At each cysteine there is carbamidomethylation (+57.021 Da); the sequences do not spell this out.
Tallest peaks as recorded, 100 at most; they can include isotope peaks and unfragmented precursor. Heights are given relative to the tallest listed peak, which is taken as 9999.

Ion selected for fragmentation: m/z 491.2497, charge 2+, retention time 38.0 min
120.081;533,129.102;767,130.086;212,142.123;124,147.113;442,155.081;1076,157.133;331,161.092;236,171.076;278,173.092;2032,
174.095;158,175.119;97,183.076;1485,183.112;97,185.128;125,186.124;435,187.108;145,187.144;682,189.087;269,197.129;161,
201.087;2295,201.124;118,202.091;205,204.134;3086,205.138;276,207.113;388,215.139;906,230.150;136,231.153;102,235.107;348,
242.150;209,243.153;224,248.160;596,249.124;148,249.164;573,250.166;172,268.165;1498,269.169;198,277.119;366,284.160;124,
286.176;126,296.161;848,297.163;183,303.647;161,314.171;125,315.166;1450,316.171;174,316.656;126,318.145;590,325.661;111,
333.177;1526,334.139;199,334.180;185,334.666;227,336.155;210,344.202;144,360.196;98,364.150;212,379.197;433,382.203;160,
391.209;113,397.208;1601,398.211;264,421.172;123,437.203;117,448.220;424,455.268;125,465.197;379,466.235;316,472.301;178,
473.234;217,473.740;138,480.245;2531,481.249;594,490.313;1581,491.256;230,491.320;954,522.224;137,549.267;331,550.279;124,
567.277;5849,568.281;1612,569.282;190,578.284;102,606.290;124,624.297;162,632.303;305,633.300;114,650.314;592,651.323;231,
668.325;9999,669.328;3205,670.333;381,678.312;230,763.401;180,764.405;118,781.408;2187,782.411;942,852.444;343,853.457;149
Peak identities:
ion	m/z
immonium F	120.081
y(1)-H2O	129.102
y(1)-NH3	130.086
y(1)	147.113
internal-AI-CO	157.133
internal-TS-CO	161.092
internal-TS-H2O	171.076
a(2)	173.092
a(2) iso1	174.095
b(2)-H2O	183.076
internal-AI	185.128
y(2)-H2O	186.124
y(2)-NH3	187.108
internal-IT-CO	187.144
internal-TS	189.087
internal-IT-H2O	197.129
b(2)	201.087
b(2) iso1	202.091
y(2)	204.134
y(2) iso1	205.138
internal-SF-CO	207.113
internal-IT	215.139
internal-SF	235.107
internal-FE-CO	249.124
internal-FE	277.119
a(3)	286.176
b(3)-H2O	296.161
b(3)-H2O iso1	297.163
b(3)	314.171
y(3)-H2O	315.166
y(3)-H2O iso1	316.171
internal-TSF-H2O	318.145
y(6)-H2O++	325.661
y(3)	333.177
internal-FEG	334.139
y(3) iso1	334.180
y(6)++	334.666
internal-TSF	336.155
internal-SFE	364.150
y(7)-H2O++	382.203
y(7)++	391.209
b(4)-H2O	397.208
b(4)-H2O iso1	398.211
internal-SFEG	421.172
internal-TSFE	465.197
y(4)	480.245
y(4) iso1	481.249
y(5)-H2O	549.267
y(5)	567.277
y(5) iso1	568.281
y(5) iso2	569.282
y(6)-H2O	650.314
y(6)-H2O iso1	651.323
y(6)	668.325
y(6) iso1	669.328
y(6) iso2	670.333
y(7)-H2O	763.401
y(7)-H2O iso1	764.405
y(7)	781.408
y(7) iso1	782.411
y(8)	852.444
Best hit: EAITSFEGK
Match confidence: very strong
PTMs: none
Elemental formula: C43H68N10O16
Theoretical neutral mass: 980.4815 Da
Precursor mass error: +3.4 ppm
Cleavages seen: 8 of 8
From protein: RUN and FYVE domain-containing protein 1 (RUFY1, Q96T51)
Location: 482-490
Protein's organism: Homo sapiens
Measured neutral mass: 980.485 Da

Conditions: The sample originates from Homo sapiens. The spectra were recorded with HCD fragmentation.